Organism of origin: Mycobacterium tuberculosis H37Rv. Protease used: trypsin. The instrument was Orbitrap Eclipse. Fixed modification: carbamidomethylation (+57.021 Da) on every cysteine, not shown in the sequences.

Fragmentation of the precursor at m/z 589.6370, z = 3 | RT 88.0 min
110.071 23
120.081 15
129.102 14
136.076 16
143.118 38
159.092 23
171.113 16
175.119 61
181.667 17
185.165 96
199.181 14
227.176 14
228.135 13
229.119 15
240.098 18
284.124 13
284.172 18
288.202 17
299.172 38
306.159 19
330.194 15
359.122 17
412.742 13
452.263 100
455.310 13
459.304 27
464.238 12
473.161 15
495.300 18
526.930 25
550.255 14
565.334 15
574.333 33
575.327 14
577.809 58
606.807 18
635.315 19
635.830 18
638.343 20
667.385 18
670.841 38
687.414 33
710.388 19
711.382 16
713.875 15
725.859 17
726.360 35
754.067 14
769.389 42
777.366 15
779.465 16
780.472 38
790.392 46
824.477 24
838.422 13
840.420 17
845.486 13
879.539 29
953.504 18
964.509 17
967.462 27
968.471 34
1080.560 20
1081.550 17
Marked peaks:
y1 +R 175.119
y4 +GVK 459.304
y5 +D 574.333
y6 +I 687.414
y7 +H 824.477
y7²⁺ 412.742
y10²⁺ +GSW 577.809
y12²⁺ +AD 670.841
b2 +AV 171.113
b3 +Q 299.172
y9-NH3 1080.560
y13-H2O²⁺ 725.859
y13-NH3²⁺ 726.360
y14-NH3²⁺ 790.392
a2 143.118
imm H 110.071
imm W 159.092
Ranked matches:
1. AVQQADGSWHIDGVKR (near certain)
Elemental formula: C76H119N25O24
Explained intensity: 35%
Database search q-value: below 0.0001
From protein: Broad-specificity linear acyl-CoA dehydrogenase FadE5 (fadE5, O53666)
Species: Mycobacterium tuberculosis
Order not shown by the fragments: A1-V2, A5-D6, G7-W9, G13-K15
Likely also present: VLNDDGAIEEAWPAHK/3 at m/z 588.96, with y2 284.172, y4 452.263, y5 638.343, y7 838.422, y8 967.462